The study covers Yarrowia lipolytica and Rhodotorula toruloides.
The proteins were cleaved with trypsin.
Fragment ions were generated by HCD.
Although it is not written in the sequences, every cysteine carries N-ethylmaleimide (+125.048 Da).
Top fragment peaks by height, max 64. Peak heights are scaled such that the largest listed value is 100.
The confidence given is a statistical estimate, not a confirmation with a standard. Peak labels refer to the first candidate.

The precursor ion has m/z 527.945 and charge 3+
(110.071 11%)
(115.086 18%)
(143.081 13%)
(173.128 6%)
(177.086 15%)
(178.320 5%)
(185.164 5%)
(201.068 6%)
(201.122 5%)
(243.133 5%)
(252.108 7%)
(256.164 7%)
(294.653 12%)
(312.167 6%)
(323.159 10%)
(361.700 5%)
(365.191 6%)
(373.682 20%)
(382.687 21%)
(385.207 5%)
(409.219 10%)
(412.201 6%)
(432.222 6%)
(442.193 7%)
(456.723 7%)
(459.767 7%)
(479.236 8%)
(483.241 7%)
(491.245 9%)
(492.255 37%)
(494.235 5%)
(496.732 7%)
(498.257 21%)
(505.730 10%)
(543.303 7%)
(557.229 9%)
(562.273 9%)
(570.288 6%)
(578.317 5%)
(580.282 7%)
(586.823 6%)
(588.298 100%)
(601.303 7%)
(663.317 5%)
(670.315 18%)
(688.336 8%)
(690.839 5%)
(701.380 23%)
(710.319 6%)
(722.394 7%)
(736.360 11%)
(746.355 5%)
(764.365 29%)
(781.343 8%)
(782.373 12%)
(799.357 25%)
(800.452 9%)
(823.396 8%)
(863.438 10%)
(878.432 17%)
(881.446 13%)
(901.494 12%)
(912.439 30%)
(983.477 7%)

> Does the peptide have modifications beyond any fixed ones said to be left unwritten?
The answer is no.

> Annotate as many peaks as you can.
imm H: 110.071
internal TV-CO: 173.128
internal TV: 201.122
b2: 252.108
y5++: 294.653
b3: 365.191
b7-H2O++: 382.687
b8-H2O++: 432.222
internal PSQE: 442.193
b4: 479.236
y4: 491.245
b5-H2O: 562.273
y5-H2O: 570.288
b5: 580.282
y5: 588.298
b6-H2O: 663.317
y6: 701.380
b7-H2O: 764.365
b7: 782.373
y7: 800.452
b8-H2O: 863.438
b8: 881.446
y8: 901.494

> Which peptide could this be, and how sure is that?
HNINTTTVIPSQEK
Reliability: almost certain

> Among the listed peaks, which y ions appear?
y4, y5, y6, y7 and y8.

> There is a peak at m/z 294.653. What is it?
Ion: y5++. m/z: 294.653. Corresponds to the last 5 residues (PSQEK), charge 2+.

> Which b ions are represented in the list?
b2, b3, b4, b5, b7 and b8.

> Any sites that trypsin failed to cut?
The peptide contains none.